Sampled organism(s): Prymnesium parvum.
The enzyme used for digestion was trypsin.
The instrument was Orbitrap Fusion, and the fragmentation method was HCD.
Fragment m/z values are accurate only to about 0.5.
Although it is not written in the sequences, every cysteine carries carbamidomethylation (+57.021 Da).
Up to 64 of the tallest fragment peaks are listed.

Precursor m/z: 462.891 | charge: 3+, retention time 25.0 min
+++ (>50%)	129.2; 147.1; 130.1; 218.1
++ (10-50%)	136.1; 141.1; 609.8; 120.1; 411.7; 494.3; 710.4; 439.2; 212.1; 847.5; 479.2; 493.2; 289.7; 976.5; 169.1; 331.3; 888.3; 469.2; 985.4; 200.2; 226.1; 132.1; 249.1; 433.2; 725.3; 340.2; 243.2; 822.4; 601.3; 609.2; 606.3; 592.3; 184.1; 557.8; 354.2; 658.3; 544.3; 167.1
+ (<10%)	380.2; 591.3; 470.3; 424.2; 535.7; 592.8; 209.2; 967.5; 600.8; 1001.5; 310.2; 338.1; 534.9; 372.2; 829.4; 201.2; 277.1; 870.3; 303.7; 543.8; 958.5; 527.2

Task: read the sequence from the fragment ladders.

The precursor is at m/z 462.891, its charge is 3+, and its neutral mass is 1385.651 Da.

y series from the C-terminal end, starting value H2O + H+ (19.018):
y1 147.1: +128.1 = K/Q
y2 218.1: +71.0 = A
y3 331.3: +113.2 = L/I
y4 494.3: +163.0 = Y
y5 609.2: +114.9 = D
y6 710.4: +101.2 = T
y7 847.5: +137.1 = H
y8 976.5: +129.0 = E
End of the y ladder to MH+: 410.2 = an unread stretch

These steps get as far as <gap 410.2>EHTDYLA(K/Q), leaving the gaps open. Read L as L or I.

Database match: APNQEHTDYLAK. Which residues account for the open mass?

The gap of 410.2 is APNQ, calculated 410.191.
Calculated mass 1385.658 Da; observed 1385.651 Da.

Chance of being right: 0.99
Peak identities:
129.2: y1-H2O
136.1: immonium Y
141.1: a2
147.1: y1
169.1: b2
218.1: y2
331.3: y3
424.2: y7^2+
494.3: y4
543.8: y9-H2O^2+
591.3: y5-H2O
592.3: y5-NH3
609.2: y5
609.8: y10^2+
658.3: y11^2+
710.4: y6
829.4: y7-H2O
847.5: y7
958.5: y8-H2O
976.5: y8